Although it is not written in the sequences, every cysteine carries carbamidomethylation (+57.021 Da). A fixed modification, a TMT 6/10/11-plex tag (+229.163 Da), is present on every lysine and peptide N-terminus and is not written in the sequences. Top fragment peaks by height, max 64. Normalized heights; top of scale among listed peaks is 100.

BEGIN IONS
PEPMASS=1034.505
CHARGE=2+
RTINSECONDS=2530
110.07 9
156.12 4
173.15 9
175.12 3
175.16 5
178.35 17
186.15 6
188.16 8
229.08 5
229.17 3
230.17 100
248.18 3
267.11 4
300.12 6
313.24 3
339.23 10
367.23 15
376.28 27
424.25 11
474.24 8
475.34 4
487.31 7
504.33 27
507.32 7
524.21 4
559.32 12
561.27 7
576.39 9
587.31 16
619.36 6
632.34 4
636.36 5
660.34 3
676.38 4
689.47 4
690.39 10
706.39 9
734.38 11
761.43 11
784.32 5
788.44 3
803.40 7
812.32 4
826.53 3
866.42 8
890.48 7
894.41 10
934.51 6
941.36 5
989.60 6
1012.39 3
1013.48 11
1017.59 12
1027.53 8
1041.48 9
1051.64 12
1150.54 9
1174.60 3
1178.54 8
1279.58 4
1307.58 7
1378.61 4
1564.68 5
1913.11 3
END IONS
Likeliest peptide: HGYFCFHEAADQK - high, 99%
Modified residues: only the fixed ones | Molecular formula: C88[13C]8H136N22[15N]2O25S | Theoretical neutral mass: 2067.0038 Da | Backbone bonds with an ion: 12 of 12 | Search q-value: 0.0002 | Species: Homo sapiens
Assigned peaks:
| m/z | ion |
|---|---|
| 376.28 | y1 |
| 504.33 | y2 |
| 619.36 | y3 |
| 690.39 | y4 |
| 761.43 | y5 |
| 890.48 | y6 |
| 1027.53 | y7 |
| 1174.60 | y8 |
| 367.23 | b1 |
| 424.25 | b2 |
| 587.31 | b3 |
| 734.38 | b4 |
| 894.41 | b5 |
| 1041.48 | b6 |
| 1178.54 | b7 |
| 1307.58 | b8 |
| 1378.61 | b9 |
| 1564.68 | b11 |
| 487.31 | y2-NH3 |
| 339.23 | a1 |
| 559.32 | a3 |
| 706.39 | a4 |
| 866.42 | a5 |
| 1013.48 | a6 |
| 1150.54 | a7 |
| 1279.58 | a8 |
| 267.11 | int HE |
| 110.07 | imm(H) |
| 230.17 | tag ion |

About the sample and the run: Species listed for the study: Homo sapiens and Mus musculus. The sample: material: patient-derived xenograft tumor; clinical group: ER-positive breast cancer; fraction: 04. Proteolytic enzyme: trypsin. The peptide ions were fragmented by HCD; the mass spectrometer was LTQ Orbitrap.